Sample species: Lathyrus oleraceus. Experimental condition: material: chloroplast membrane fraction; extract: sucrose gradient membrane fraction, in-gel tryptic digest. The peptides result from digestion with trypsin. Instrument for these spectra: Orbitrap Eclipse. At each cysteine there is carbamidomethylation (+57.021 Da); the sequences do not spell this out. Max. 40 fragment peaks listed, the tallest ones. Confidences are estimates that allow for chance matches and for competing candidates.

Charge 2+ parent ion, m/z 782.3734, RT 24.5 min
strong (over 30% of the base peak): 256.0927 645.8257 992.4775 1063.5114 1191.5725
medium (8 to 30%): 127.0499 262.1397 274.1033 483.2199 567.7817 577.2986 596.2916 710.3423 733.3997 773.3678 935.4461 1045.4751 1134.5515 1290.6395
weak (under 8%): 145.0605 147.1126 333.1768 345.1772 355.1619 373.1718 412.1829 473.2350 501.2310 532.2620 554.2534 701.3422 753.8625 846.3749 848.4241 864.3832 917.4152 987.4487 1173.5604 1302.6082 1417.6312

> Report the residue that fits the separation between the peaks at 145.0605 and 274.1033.
The residue mass of glutamate (E) is 129.0426, which matches the gap of 129.0428.

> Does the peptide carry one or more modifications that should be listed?
Nope.

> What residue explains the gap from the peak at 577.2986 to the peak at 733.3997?
Taking the difference yields 156.1011, in agreement with arginine (R), residue mass 156.1011.

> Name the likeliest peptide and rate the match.
GSEVGAAGSDRPFADK
How sure: 99%
Runners-up: none

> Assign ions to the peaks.
mz,ion
1191.5725,y12
1063.5114,y10
992.4775,y9
256.0927,b3-H2O
645.8257,y13^2
596.2916,y12^2
1134.5515,y11
274.1033,b3
773.3678,parent-H2O^2
733.3997,y6
127.0499,b2-H2O
1290.6395,y13
710.3423,y14^2
262.1397,y2
577.2986,y5
567.7817,y11^2
483.2199,b6-H2O
554.2534,b7-H2O
1417.6312,b15
1173.5604,y12-H2O
147.1126,y1
373.1718,b4
532.2620,y10^2
987.4487,b11
501.2310,b6
345.1772,a4
1302.6082,b14
848.4241,y7
355.1619,b4-H2O
701.3422,y14-H2O^2
412.1829,b5-H2O
473.2350,a6
145.0605,b2
753.8625,y15^2
333.1768,y3

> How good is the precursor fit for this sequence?
The error is -0.2 ppm, given a calculated m/z of 782.3735.

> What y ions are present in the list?
y1, y2, y3, y5, y6, y7, y9, y10, y11, y12, y13, y14 and y15.

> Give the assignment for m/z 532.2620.
The peak at m/z 532.2620 is the ion y10^2, which here means the last 10 residues (AGSDRPFADK), charge 2+.